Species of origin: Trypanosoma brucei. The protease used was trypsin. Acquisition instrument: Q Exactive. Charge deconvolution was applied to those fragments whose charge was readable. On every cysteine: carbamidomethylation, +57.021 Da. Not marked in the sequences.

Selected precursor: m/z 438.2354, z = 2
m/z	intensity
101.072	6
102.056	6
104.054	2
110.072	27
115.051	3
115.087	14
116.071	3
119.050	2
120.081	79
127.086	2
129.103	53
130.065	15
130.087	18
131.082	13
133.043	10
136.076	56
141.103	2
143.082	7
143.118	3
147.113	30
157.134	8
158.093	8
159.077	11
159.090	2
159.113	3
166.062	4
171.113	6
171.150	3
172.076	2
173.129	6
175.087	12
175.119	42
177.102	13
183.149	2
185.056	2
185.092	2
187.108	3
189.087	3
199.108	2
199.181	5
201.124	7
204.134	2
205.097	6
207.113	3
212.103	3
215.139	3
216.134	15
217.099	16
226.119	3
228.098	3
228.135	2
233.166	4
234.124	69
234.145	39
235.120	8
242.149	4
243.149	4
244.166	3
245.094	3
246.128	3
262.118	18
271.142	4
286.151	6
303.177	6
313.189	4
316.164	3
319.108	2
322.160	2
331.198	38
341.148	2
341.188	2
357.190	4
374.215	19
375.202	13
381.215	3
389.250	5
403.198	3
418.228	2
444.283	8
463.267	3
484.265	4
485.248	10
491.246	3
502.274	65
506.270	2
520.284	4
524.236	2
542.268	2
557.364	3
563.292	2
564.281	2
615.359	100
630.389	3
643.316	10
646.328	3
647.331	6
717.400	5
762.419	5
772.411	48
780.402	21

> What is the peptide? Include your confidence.
TGCLLPSK [99%]

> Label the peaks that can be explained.
129.103 y1-H2O, 234.145 y2, 331.198 y3, 147.113 y1, 130.087 y1-NH3, 216.134 y2-H2O, 131.082 a2, 159.077 b2, 133.043 C(cam) immonium, 444.283 y4, 717.400 y6, 313.189 y3-H2O, 557.364 y5, 319.108 b3

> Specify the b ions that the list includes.
b2 and b3.

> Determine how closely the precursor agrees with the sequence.
Calculated m/z: 438.2364; error: -2.3 ppm.

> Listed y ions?
y1, y2, y3, y4, y5 and y6.

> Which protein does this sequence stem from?
Uncharacterized protein (Tb03.48K5.60, Q582S6), residues 83 to 90.